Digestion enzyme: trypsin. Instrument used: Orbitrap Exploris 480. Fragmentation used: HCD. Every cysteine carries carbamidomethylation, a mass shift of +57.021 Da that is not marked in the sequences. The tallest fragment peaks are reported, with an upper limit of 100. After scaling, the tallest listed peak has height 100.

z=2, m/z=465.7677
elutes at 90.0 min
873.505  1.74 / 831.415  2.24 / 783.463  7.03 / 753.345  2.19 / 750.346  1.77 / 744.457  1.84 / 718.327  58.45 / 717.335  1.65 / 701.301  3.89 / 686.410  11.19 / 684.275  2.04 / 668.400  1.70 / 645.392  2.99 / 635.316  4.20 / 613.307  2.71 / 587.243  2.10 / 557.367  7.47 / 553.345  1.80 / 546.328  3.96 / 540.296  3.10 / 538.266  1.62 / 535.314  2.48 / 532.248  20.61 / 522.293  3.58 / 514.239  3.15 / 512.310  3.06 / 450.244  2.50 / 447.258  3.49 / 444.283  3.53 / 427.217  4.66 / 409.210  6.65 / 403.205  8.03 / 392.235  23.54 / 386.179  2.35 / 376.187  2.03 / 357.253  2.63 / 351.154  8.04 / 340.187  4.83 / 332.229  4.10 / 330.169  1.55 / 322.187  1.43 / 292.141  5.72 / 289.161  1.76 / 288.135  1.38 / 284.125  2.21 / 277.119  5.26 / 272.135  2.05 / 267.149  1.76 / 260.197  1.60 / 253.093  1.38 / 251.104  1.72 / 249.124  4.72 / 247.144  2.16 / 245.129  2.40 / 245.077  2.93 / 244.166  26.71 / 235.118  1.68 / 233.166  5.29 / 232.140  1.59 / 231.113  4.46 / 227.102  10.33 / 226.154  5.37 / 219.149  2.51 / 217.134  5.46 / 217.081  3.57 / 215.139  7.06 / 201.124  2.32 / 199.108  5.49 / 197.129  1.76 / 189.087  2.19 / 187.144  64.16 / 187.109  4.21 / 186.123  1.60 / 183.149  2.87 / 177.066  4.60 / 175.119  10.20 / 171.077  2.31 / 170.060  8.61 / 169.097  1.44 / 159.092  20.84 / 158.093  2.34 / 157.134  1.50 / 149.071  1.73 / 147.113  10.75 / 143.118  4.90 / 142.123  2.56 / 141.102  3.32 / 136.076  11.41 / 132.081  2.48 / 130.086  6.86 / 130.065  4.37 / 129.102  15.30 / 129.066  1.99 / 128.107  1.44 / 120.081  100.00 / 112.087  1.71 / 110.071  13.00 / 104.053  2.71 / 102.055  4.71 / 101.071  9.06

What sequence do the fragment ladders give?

Converting the precursor at m/z 465.7677 (2+) to neutral mass gives 929.521 Da.

Reading the y ions from the C-terminus, with water plus a proton (19.018) as the start:
y1 147.113: +128.095 = K
y2 244.166: +97.053 = P
y3 357.253: +113.087 = L/I
y4 444.283: +87.030 = S
y5 557.367: +113.084 = L/I
y6 686.410: +129.043 = E
y7 783.463: +97.053 = P
MH+ minus the last y ion: 147.07 = F

Assigned peptide FPELSLPK, theoretical mass 929.522 Da. Caveat: nothing in these steps tells L from I.

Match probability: 0.99
Peak assignments: 120.08 imm(F), 244.17 y2, 392.24 y7^2+, 129.10 y1-18, 686.41 y6, 147.11 y1, 557.37 y5, 783.46 y7, 130.09 y1-17, 217.13 a2, 226.15 y2-18, 340.19 PEL internal, 102.06 imm(E), 427.22 PELS internal, 444.28 y4, 357.25 y3, 245.13 b2, 668.40 y6-18, 330.17 ELS internal